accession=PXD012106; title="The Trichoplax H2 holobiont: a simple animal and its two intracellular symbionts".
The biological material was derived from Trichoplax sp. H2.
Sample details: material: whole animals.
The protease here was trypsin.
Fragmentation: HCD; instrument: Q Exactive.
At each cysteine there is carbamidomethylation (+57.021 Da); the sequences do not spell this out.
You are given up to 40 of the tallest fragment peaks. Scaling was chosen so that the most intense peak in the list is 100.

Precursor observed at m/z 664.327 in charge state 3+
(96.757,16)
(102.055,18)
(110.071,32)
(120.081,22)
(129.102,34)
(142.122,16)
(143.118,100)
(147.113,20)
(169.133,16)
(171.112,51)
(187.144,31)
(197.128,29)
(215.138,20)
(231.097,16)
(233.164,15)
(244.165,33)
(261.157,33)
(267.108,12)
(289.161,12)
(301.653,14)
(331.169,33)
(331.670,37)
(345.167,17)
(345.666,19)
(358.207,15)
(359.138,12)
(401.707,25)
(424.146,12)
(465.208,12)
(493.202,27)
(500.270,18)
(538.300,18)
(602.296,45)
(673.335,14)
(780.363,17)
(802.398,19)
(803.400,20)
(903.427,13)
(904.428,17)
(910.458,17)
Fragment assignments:
* 147.11 = y1 +K
* 215.14 = b2 +LT
* 129.10 = y1-H2O
* 197.13 = b2-H2O
* 187.14 = a2
* 102.06 = immonium E
* 110.07 = immonium H
* 120.08 = immonium F
Proposed sequence: LTASSSFTQEQLADDIHK
Conf.: toss-up, 60%
Other contenders: other [toss-up, 40%]
Precursor neutral mass: 1989.959 Da